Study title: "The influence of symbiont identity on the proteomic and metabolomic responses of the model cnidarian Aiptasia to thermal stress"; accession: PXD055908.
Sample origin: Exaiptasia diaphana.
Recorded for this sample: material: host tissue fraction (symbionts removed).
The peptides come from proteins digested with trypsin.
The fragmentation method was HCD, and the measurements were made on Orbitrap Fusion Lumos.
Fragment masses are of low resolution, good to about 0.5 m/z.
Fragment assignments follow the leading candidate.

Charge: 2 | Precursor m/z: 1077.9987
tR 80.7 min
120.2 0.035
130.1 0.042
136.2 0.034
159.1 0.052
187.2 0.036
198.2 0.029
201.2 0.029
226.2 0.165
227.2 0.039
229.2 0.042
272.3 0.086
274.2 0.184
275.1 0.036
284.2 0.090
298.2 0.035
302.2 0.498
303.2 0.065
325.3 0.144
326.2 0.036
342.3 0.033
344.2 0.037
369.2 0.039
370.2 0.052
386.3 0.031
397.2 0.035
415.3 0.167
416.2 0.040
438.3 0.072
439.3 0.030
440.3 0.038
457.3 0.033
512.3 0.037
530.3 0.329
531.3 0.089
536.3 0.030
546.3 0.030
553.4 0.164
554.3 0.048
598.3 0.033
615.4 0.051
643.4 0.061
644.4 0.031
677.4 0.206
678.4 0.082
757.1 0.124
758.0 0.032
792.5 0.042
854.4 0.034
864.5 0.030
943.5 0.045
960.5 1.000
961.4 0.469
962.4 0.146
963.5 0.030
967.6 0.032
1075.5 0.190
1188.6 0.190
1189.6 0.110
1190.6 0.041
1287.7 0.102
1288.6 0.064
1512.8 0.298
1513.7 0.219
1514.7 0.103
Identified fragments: y2 +PR 272.3; y3 +N 386.3; y4 +C(cam) 546.3; y5 +M 677.4; y6 +D 792.5; y8 +PA 960.5; y9 +D 1075.5; y10 +L 1188.6; y11 +V 1287.7; y13 +PQ 1512.8; y13(2+) 757.1; b2 +DW 302.2; b3 +L 415.3; b4 +D 530.3; b5 +I 643.4; b8 +PQV 967.6; y3-17 369.2; y8-17 943.5; b2-18 284.2; b3-18 397.2; b4-18 512.3; a2 274.2; a5 615.4; immonium W 159.1; b3 13C 416.2; b4 13C 531.3; y5 13C 678.4; y8 13C 961.4; y10 13C 1189.6; y11 13C 1288.6; y13 13C 1513.7
First choice: DWLDIPQVLDPADMC(cam)NPR (near certain)
Monoisotopic mass: 2153.9874 Da | Share of listed intensity explained: 74% | Organism: Exaiptasia diaphana | Precursor neutral mass: 2153.983 Da | Residues whose order the peaks leave open: D1-W2, P6-Q7, P11-A12, P17-R18